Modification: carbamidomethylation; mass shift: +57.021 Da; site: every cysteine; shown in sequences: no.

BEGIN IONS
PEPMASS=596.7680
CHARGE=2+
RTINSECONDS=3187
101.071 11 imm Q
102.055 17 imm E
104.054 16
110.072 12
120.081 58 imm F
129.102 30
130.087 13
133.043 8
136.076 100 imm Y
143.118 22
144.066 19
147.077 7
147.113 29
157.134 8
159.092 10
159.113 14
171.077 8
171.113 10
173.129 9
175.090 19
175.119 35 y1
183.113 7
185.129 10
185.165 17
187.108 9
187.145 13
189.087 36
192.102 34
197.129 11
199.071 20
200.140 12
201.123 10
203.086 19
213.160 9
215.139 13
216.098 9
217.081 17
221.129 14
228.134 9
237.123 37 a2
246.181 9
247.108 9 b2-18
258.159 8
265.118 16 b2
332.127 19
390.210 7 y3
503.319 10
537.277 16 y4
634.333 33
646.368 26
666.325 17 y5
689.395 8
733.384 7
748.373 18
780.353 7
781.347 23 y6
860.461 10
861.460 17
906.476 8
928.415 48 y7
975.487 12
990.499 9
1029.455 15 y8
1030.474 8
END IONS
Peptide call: YTFDEFSQR
Chance of being right: 99%
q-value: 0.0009 | Source protein: Unconventional myosin-VIIb (Myo7b, Q99MZ6) | Residues: 695-703 | Organism: Mus musculus | Observed mass: 1191.521 Da

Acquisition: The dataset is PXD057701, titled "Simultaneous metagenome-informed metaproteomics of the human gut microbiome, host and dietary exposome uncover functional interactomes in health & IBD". The study's record names Homo sapiens and Mus musculus. The proteins underwent trypsin digestion. Method used for fragmentation: HCD.